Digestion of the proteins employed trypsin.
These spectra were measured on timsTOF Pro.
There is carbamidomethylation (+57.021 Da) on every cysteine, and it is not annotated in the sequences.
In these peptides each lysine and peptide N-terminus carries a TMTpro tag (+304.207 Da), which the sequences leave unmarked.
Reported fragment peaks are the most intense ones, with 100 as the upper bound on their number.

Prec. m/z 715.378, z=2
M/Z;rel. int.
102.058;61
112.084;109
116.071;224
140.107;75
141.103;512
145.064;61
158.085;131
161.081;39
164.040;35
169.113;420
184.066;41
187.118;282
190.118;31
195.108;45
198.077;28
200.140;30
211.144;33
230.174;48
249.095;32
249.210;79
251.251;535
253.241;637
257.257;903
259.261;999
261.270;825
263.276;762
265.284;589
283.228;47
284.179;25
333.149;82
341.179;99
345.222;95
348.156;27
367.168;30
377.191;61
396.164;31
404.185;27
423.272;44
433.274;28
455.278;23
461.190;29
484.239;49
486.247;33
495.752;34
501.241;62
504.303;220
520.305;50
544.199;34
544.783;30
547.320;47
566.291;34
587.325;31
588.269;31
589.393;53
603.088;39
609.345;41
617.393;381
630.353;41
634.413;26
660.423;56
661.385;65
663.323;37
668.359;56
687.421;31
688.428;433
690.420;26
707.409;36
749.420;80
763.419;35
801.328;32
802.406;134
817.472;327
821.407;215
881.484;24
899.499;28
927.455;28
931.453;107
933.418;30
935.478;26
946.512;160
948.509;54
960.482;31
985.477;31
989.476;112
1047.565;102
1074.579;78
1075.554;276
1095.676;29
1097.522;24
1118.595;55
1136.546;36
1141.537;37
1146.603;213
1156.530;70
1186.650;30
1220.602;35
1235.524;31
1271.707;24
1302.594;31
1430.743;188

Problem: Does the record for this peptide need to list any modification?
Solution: No, none.

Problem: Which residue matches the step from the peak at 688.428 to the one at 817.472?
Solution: That is a gap of 129.044, so it matches glutamate (E) (residue mass 129.043).

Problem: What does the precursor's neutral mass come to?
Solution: 1428.741 Da, found by subtracting 1.00728 from the m/z and multiplying the difference by 2.

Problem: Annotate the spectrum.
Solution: 116.071 is y1 +P, 484.239 is y5, 433.274 is b1 +Q, 504.303 is b2 +A, 617.393 is b3 +L, 688.428 is b4 +A, 817.472 is b5 +E, 946.512 is b6 +E, 1075.554 is b7 +E, 1146.603 is b8 +A, 589.393 is a3, 1047.565 is a7, 1118.595 is a8

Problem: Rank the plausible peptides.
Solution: QALAEEEAPAP [99%]

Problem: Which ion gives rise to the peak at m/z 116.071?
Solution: m/z 116.071 corresponds to y1, i.e. the last residue (P), charge 1+.